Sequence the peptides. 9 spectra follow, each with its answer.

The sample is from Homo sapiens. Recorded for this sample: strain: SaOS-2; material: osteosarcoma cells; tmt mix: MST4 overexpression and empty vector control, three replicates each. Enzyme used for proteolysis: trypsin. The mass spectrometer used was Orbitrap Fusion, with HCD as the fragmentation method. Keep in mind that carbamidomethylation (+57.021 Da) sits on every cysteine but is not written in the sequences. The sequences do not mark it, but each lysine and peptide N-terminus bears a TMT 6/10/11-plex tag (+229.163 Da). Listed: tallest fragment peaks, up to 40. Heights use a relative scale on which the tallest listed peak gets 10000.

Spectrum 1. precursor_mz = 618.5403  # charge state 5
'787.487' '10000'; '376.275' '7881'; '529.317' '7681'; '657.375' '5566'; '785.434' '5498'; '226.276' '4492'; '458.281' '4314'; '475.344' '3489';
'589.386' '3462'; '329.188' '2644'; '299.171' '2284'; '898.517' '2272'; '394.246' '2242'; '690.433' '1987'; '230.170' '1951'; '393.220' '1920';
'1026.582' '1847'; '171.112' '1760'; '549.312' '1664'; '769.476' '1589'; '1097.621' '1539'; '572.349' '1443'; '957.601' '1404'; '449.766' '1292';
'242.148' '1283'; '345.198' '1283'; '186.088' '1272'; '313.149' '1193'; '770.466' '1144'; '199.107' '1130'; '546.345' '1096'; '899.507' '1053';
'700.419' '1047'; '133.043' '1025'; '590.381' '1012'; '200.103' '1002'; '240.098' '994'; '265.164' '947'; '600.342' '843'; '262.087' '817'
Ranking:
1. DIAQQLQATCTSLGSSIQGLPTNVK, probability 99%
Peak labels:
imm(C(cam)) 133.043
LG internal 171.112
QG internal 186.088
PT internal 199.107
AQ internal 200.103
cleaved tag 230.170
QL internal 242.148
TC internal 262.087
IQG internal 299.171
PTN internal 313.149
b1 345.198
y1 376.275
y5^2 394.246
b2 458.281
y2 475.344
b3 529.317
y3 589.386
b4 657.375
y4 690.433
y5-18 769.476
y5-17 770.466
b5 785.434
y5 787.487
b6 898.517
b7 1026.582
b8 1097.621

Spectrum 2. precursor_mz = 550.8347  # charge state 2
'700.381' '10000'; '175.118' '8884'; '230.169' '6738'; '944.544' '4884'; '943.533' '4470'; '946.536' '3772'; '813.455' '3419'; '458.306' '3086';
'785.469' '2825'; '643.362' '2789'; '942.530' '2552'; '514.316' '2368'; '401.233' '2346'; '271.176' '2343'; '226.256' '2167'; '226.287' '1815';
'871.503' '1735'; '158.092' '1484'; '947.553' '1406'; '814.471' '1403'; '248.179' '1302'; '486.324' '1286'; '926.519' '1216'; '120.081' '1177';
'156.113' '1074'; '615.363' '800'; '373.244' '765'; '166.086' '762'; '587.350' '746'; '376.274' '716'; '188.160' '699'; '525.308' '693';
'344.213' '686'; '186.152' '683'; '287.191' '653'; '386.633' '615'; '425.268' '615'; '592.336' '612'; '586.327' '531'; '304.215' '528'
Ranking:
1. GNLEGIIR, probability 99%
Peak labels:
y1-17 158.092
y1 175.118
cleaved tag 230.169
y2-17 271.176
b1 287.191
b2 401.233
y4 458.306
a3 486.324
b3 514.316
y5 587.350
a4 615.363
b4 643.362
b5 700.381
a6 785.469
b6 813.455
y7 814.471

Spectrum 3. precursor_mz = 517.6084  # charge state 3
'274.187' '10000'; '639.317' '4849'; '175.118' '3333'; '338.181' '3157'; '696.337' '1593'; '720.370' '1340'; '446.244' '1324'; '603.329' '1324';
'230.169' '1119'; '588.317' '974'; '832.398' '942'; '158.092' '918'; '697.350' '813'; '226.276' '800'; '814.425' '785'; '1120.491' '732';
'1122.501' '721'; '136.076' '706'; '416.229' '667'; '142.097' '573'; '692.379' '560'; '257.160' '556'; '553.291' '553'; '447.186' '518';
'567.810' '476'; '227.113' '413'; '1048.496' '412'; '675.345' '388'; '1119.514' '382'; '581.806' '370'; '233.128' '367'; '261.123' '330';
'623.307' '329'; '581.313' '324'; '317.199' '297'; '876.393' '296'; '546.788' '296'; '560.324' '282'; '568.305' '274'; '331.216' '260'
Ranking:
1. TDAASRPYADVR, probability 99%
Peak labels:
imm(Y) 136.076
y1-17 158.092
y1 175.118
cleaved tag 230.169
PY-28 internal 233.128
y2-17 257.160
PY internal 261.123
y2 274.187
b1 331.216
b6^2 416.229
b2 446.244
PYAD internal 447.186
y10^2 553.291
a4 560.324
b9^2 581.806
b4 588.317
y5 623.307
b10^2 639.317
b5 675.345
y6 720.370
b6-17 814.425

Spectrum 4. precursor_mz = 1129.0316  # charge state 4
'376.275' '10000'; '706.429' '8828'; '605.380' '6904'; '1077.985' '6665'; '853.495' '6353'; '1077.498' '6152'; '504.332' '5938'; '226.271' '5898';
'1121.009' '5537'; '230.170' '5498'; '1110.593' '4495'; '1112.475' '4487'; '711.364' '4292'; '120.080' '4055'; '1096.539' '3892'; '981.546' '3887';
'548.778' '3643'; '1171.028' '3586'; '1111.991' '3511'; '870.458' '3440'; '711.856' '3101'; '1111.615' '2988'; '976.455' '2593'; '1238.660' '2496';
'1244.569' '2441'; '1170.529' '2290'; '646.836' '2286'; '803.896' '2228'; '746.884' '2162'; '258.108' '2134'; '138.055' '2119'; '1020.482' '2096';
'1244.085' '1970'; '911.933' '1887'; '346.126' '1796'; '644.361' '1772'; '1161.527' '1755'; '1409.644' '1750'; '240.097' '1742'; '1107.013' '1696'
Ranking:
1. EREPEPEPVEANSEESDSVFSENTEDLQEQFTTQK, probability 99%
Peak labels:
imm(F) 120.080
cleaved tag 230.170
QE-18 internal 240.097
QE internal 258.108
SEE internal 346.126
y1 376.275
y2 504.332
b7^2 548.778
y3 605.380
b3 644.361
b9^2 646.836
y4 706.429
b10^2 711.364
b11^2 746.884
b12^2 803.896
y5 853.495
b5 870.458
b14^2 911.933
b15^2 976.455
y6 981.546
b17^2 1077.498
b7 1096.539
y7 1110.593
b18-18^2 1111.991
b18-17^2 1112.475
b18^2 1121.009
b19-18^2 1161.527
b19^2 1170.529
b19^2 iso1 1171.028
y8 1238.660
b20^2 1244.085

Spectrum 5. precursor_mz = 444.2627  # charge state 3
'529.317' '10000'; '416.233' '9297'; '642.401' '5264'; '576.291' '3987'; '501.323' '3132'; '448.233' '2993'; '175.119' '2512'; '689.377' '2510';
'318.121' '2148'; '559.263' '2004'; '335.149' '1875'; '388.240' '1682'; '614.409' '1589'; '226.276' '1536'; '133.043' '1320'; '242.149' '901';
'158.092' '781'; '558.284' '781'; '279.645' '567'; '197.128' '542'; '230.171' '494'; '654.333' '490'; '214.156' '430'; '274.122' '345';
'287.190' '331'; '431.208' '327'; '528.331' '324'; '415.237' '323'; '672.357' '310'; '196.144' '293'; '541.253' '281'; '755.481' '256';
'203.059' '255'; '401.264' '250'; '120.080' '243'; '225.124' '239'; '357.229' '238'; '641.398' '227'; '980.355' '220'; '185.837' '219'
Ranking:
1. GELLLQLCR, probability 99%
Peak labels:
imm(C(cam)) 133.043
y1-17 158.092
y1 175.119
LQ-28 internal 214.156
cleaved tag 230.171
LQ internal 242.149
LC internal 274.122
b1 287.190
y2-17 318.121
y2 335.149
a2 388.240
b2 416.233
y3-17 431.208
y3 448.233
a3 501.323
b3 529.317
y4-18 558.284
y4-17 559.263
y4 576.291
a4 614.409
b4 642.401
y5 689.377
b5 755.481

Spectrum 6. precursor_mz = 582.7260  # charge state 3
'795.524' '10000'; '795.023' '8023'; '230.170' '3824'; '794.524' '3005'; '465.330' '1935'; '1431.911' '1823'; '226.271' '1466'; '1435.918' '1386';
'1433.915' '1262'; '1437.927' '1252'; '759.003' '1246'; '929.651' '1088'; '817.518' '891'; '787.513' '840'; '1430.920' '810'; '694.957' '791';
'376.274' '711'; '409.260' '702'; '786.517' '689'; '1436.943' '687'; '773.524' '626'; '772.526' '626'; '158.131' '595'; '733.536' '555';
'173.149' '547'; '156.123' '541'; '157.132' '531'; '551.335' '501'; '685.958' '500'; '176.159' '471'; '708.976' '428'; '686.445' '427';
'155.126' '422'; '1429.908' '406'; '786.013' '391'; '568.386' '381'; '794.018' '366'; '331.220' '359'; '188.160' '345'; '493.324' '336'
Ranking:
1. TKEPVKK, probability 90%
Peak labels:
cleaved tag 230.170
b1 331.220
y1 376.274
b3^2 409.260
y4^2 465.330
b6^2 685.958
y2 733.536
b3 817.518
y4 929.651

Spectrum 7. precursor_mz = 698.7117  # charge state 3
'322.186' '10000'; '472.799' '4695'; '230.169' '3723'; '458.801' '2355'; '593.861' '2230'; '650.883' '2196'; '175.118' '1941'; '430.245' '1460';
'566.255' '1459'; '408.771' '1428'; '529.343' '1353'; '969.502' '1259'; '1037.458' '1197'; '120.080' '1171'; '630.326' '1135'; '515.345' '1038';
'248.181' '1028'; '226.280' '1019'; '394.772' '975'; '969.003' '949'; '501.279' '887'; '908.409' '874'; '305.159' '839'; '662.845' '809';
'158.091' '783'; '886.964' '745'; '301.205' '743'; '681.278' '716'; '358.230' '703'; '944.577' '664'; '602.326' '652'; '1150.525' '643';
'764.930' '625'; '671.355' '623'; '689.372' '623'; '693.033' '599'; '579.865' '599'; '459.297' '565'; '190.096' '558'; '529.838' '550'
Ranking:
1. KAGTQIENIDEDFR, probability 99%
Peak labels:
imm(F) 120.080
y1-17 158.091
y1 175.118
cleaved tag 230.169
y2-17 305.159
y2 322.186
b4^2 408.771
b5^2 472.799
b6^2 529.343
y4 566.255
b7^2 593.861
b8^2 650.883
y5 681.278
p-17^3 693.033
b10^2 764.930
b12^2 886.964
y7 908.409
b5 944.577
y8 1037.458
y9 1150.525

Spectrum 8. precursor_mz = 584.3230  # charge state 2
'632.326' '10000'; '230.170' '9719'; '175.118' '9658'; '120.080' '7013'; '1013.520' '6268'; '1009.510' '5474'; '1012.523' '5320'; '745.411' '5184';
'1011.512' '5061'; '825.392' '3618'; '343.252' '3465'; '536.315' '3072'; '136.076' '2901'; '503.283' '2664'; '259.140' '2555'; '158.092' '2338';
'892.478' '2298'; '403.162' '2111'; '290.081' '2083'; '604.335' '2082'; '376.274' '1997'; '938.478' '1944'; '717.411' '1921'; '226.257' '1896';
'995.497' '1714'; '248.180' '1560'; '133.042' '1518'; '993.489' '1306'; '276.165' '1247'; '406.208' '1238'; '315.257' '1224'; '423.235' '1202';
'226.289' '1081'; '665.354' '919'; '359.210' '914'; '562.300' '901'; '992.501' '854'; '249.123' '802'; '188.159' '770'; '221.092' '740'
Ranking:
1. LCEIFTR, probability 99%
Peak labels:
imm(F) 120.080
imm(C(cam)) 133.042
y1-17 158.092
y1 175.118
cleaved tag 230.170
FT internal 249.123
y2-17 259.140
y2 276.165
CE internal 290.081
a1 315.257
b1 343.252
CEI internal 403.162
y3-17 406.208
y3 423.235
b2 503.283
y4 536.315
a3 604.335
b3 632.326
y5 665.354
a4 717.411
b4 745.411
y6 825.392
b5 892.478

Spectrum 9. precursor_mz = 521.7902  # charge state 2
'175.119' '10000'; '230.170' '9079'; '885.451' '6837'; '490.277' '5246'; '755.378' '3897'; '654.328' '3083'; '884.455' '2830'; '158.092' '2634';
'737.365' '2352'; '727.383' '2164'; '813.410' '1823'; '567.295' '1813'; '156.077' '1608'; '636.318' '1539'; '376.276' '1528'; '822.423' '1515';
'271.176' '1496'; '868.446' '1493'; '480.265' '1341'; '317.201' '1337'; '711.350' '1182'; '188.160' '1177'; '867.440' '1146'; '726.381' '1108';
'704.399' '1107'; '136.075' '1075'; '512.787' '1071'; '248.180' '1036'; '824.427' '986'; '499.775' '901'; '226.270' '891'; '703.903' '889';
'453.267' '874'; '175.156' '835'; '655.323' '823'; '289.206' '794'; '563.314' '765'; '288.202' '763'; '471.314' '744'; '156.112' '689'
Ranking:
1. SYSSTLR, probability 99%
Peak labels:
imm(Y) 136.075
y1-17 158.092
y1 175.119
cleaved tag 230.170
y2-17 271.176
y2 288.202
a1 289.206
b1 317.201
b2 480.265
p-18^2 512.787
y5 563.314
b3 567.295
b4-18 636.318
b4 654.328
y6 726.381
a5 727.383
b5-18 737.365
b5 755.378